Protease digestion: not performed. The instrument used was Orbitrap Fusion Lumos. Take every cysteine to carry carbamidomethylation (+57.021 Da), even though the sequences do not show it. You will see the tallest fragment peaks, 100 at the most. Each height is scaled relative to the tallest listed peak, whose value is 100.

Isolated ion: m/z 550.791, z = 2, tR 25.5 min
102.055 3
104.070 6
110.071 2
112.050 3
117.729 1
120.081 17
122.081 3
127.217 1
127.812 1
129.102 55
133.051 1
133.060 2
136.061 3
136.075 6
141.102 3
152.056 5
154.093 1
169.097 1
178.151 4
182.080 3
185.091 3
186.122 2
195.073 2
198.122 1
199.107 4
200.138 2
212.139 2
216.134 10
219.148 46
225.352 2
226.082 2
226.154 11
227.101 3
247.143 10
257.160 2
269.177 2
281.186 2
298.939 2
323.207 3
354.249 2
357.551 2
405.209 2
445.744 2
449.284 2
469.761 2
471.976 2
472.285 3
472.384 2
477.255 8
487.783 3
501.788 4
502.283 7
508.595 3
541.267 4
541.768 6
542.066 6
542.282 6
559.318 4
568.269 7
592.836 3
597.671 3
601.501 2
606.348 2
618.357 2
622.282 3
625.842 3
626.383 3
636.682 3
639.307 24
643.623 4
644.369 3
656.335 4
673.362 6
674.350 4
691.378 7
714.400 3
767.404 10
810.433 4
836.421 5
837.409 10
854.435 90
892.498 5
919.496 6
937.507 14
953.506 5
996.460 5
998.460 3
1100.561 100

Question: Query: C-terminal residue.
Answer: Y (tyrosine).

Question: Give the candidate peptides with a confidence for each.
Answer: FVSKAGKSNY
P(correct): 99%

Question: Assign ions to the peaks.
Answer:
120.081,imm F
136.075,imm Y
182.080,y1
219.148,a2
247.143,b2
257.160,int(KAG)
477.255,y9 2+
568.269,y5
622.282,y6-NH3
639.307,y6
767.404,y7
836.421,y8-H2O
837.409,y8-NH3
854.435,y8
919.496,b9
953.506,y9

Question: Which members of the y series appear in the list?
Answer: y1, y5, y6, y7, y8 and y9.